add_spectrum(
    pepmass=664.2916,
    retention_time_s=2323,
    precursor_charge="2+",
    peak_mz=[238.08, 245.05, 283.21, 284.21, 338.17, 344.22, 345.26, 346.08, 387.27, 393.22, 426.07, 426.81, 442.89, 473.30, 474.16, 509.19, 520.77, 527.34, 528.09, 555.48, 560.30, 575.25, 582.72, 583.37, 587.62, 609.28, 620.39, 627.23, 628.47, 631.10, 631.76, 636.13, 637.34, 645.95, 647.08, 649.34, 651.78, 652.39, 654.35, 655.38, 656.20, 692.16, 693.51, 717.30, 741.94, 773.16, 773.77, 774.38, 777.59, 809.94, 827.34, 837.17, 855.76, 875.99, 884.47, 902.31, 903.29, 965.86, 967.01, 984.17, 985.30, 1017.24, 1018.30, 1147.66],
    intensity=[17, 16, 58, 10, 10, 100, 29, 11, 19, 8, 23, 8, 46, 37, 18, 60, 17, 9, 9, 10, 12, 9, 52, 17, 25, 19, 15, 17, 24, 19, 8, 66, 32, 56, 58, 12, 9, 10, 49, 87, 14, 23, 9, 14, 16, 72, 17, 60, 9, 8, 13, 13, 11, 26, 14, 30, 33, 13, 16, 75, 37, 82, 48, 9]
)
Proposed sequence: YFDEHYEYR[Label:13C(6)]
Reliability: firm
Mods: a heavy SILAC label on R9; Molecular formula: C56[13C]6H76N14O19; Calculated monoisotopic mass: 1326.5612 Da; Mass error: +5.6 ppm; Organism: Mus musculus; Neutral mass: 1326.569 Da; Order taken from the database: Y8-R9
Peak annotations: 344.22 y2+; 473.30 y3+; 636.13 y4+; 773.16 y5+; 387.27 y5++; 902.31 y6+; 1017.24 y7+; 509.19 y7++; 582.72 y8++; 426.07 b3+; 692.16 b5+; 984.17 b7+; 837.17 b6-H2O+; 283.21 a2+; 655.38 p-H2O++; 985.30 b7+ iso1; 1018.30 y7+ iso1

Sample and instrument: In terms of species, the sample is from Mus musculus. Recorded for this sample: strain: TtT/GF; material: cultured cells; silac mix: vehicle (light) and SB431542 TGFβ receptor I inhibitor (heavy); fraction: fraction 4. The enzyme used for digestion was trypsin. The spectra were recorded on LTQ Orbitrap. Fragment tolerance: 0.5 m/z.